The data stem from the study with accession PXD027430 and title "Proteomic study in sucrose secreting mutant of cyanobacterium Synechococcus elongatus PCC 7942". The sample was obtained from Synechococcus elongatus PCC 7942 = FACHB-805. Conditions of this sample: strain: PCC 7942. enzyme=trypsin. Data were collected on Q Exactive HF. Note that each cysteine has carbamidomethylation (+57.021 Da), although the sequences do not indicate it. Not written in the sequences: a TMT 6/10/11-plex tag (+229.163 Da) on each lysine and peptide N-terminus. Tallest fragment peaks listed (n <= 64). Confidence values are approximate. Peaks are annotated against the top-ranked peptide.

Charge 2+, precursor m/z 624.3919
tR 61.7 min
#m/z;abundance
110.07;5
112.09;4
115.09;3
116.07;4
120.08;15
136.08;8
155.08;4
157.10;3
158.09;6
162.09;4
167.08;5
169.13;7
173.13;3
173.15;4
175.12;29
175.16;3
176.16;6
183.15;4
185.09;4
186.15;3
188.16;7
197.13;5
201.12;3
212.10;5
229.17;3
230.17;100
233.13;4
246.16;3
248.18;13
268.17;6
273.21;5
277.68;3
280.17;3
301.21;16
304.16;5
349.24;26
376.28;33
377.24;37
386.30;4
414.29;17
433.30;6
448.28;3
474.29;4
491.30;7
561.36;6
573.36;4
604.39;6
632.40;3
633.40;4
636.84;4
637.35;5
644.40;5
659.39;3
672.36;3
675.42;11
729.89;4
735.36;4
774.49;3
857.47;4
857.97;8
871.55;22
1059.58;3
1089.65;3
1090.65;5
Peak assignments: y1 +K = 376.28, y2 +D = 491.30, y3 +L = 604.39, y4 +A = 675.42, y5 +V = 774.49, y6 +P = 871.55, b1 +F = 377.24, b2 +P = 474.29, b3 +V = 573.36, b4 +A = 644.40, a1 = 349.24, internal PVA = 268.17, imm. F = 120.08, tag ion = 230.17
Top hit: FPVALDK
Est. probability: 0.99
Other candidates: none close
Mods: only the fixed ones; Chemical formula: C54[13C]8H100N10[15N]2O14; Calculated monoisotopic mass: 1246.7691 Da; Backbone bonds with an ion: 6 of 6; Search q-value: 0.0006; Precursor neutral mass: 1246.769 Da; Order not fixed by the main ion series: none